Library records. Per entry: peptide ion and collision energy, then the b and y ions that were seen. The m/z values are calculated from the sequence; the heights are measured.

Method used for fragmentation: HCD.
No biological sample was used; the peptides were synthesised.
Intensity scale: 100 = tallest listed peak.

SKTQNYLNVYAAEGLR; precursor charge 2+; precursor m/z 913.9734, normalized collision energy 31
175.119/15 (y1);
216.134/38 (b2);
317.182/8 (b3);
345.224/23 (y3);
445.241/8 (b4);
474.267/4 (y4);
545.304/24 (y5);
616.341/27 (y6);
722.347/5 (b6);
779.405/74 (y7);
878.473/36 (y8);
992.516/100 (y9);
1105.600/90 (y10);
1268.663/55 (y11);
1382.706/54 (y12);
1510.765/7 (y13);
1611.812/8 (y14)

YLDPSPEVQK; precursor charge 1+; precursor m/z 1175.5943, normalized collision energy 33
147.113/1 (y1);
275.171/7 (y2);
277.155/2 (b2);
374.240/13 (y3);
392.182/7 (b3);
489.234/4 (b4);
503.282/2 (y4);
576.266/5 (b5);
600.335/75 (y5);
673.319/2 (b6);
687.367/8 (y6);
784.420/100 (y7);
802.362/7 (b7);
899.447/9 (y8);
901.430/9 (b8);
1029.489/4 (b9)

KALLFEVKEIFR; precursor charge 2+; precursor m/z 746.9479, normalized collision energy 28
175.119/18 (y1);
200.139/8 (b2);
313.223/30 (b3);
322.187/9 (y2);
426.307/53 (b4);
435.271/17 (y3);
534.298/16 (y8^2+);
564.314/21 (y4);
573.376/23 (b5);
590.840/13 (y9^2+);
647.382/76 (y10^2+);
682.900/54 (y11^2+);
692.409/35 (y5);
702.419/18 (b6);
791.477/42 (y6);
801.487/13 (b7);
920.520/61 (y7);
929.582/7 (b8);
1058.625/5 (b9);
1067.588/100 (y8);
1171.708/4 (b10);
1180.672/44 (y9);
1293.757/12 (y10);
1318.777/4 (b11);
1364.794/10 (y11)

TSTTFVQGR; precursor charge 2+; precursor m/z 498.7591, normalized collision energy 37
175.119/21 (y1);
189.087/24 (b2);
232.140/18 (y2);
290.135/2 (b3);
360.199/43 (y3);
459.267/71 (y4);
606.336/100 (y5);
707.383/81 (y6);
808.431/61 (y7);
895.463/15 (y8)

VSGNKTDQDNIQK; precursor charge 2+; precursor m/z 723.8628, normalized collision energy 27
147.113/32 (y1);
187.108/17 (b2);
275.171/46 (y2);
388.255/14 (y3);
486.267/24 (b5);
502.298/51 (y4);
530.239/29 (b10^2+);
587.315/13 (b6);
602.302/20 (y10^2+);
630.813/64 (y11^2+);
674.329/100 (y12^2+);
702.342/38 (b7);
745.384/33 (y6);
860.411/37 (y7);
945.427/34 (b9);
961.458/77 (y8);
1059.470/23 (b10);
1089.553/18 (y9);
1172.554/37 (b11);
1260.618/14 (y11);
1300.613/28 (b12)

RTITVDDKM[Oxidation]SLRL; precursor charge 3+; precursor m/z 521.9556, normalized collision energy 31
286.182/4 (b5^2+);
288.203/8 (y2);
371.240/12 (b3);
382.228/32 (y6^2+);
401.287/8 (y3);
439.742/92 (y7^2+);
465.256/8 (b8^2+);
472.288/28 (b4);
488.319/56 (y4);
497.255/8 (y8^2+);
571.356/72 (b5);
635.354/52 (y5);
686.383/100 (b6);
704.379/4 (y12^2+);
801.410/48 (b7);
929.505/16 (b8);
993.503/4 (y8)